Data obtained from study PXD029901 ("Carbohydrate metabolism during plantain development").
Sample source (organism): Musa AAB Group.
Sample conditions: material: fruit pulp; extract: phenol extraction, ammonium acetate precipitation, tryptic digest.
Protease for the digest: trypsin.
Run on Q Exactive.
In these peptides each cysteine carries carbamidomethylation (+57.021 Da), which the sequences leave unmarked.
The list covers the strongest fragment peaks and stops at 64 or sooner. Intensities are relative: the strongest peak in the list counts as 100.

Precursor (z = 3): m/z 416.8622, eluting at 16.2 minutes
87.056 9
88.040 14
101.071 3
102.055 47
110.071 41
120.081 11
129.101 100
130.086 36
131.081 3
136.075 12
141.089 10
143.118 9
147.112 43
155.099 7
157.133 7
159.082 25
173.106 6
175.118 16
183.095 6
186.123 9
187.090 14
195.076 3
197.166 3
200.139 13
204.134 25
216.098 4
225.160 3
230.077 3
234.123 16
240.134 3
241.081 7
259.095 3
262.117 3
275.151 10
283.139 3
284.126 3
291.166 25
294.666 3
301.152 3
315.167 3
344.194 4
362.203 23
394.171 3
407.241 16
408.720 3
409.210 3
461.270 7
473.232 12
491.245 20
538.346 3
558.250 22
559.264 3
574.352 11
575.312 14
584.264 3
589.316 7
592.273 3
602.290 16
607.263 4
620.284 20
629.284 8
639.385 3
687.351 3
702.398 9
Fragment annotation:
ion	m/z
y(1) +K	147.112
y(2) +G	204.134
y(3) +S	291.166
y(4) +A	362.203
y(5) +E	491.245
y(6) +E	620.284
b(3) +DAK	315.167
b(5) +NE	558.250
b(6) +A	629.284
y(1)-H2O	129.101
y(1)-NH3	130.086
y(2)-H2O	186.123
y(4)-H2O	344.194
y(5)-H2O	473.232
a(1)	88.040
int(ASG)	216.098
immonium N	87.056
immonium E	102.055
Candidate peptides:
1. DAKNEAEEASGK [99%]
Formula: C49H81N15O23
Error: +1.4 ppm
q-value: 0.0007
Precursor neutral mass: 1247.565 Da
Order not fixed by the main ion series: D1-K3, N4-E5